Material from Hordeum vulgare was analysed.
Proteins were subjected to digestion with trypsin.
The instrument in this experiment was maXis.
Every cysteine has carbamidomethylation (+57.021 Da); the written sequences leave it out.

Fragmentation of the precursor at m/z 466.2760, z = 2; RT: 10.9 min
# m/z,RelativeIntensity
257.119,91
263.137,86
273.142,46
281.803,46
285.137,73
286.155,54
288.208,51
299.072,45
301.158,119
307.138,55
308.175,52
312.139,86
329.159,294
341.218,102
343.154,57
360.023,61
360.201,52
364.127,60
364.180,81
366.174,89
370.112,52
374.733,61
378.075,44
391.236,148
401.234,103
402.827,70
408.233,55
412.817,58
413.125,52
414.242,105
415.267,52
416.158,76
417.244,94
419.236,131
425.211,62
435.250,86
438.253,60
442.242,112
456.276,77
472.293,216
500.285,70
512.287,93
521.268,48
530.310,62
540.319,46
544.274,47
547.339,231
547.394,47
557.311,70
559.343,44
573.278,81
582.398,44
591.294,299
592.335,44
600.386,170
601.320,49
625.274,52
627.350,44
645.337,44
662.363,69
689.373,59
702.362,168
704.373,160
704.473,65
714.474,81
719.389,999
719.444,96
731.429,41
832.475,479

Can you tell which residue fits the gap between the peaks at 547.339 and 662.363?
The gap equals 115.024 and corresponds to aspartate (D), which has a residue mass of 115.027.

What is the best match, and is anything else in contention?
VLGDRPFK
Confidence: 99%
Other possibilities: -

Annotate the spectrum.
internal GDR = 329.159, y6^2 = 360.201, y3 = 391.236, internal RPF = 401.234, y7-17^2 = 408.233, internal LGDR = 442.242, y4-17 = 530.310, y4 = 547.339, y5-17 = 645.337, y5 = 662.363, y6-17 = 702.362, y6 = 719.389, y7 = 832.475

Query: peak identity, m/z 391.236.
The peak at m/z 391.236 comes from y3, that is, the last 3 residues (PFK), charge 1+.

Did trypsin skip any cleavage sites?
No, none.

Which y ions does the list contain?
y3, y4, y5, y6 and y7.